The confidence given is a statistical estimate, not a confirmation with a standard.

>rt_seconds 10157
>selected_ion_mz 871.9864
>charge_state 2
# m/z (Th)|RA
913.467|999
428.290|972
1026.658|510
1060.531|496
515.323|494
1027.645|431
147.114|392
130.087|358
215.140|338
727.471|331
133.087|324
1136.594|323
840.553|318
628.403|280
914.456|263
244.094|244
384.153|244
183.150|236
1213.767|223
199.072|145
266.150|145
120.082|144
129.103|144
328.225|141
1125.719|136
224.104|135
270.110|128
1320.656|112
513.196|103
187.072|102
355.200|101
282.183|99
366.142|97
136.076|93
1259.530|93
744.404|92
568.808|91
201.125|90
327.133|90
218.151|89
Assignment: ESAGGESVSVLVLSPLAK (confidence 99%)
Molecular formula: C76H131N19O27 | Theoretical neutral mass: 1741.9462 Da | Backbone bonds with an ion: 9 of 17 | Organism: Homo sapiens | Neutral mass: 1741.958 Da
Fragment matches: 147.114 (y(1)); 218.151 (y(2)); 428.290 (y(4)); 515.323 (y(5)); 628.403 (y(6)); 727.471 (y(7)); 840.553 (y(8)); 1026.658 (y(10)); 1125.719 (y(11)); 129.103 (y(1)-H2O); 130.087 (y(1)-NH3); 201.125 (y(2)-NH3); 199.072 (b(2)-H2O); 270.110 (b(3)-H2O); 327.133 (b(4)-H2O); 384.153 (b(5)-H2O); 513.196 (b(6)-H2O); 187.072 (int(GE)); 244.094 (int(GGE)); 282.183 (int(PLA))

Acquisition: The sample analysed here came from Homo sapiens. Sample conditions: method: Q Exactive, LC-MS/MS. These are HCD spectra.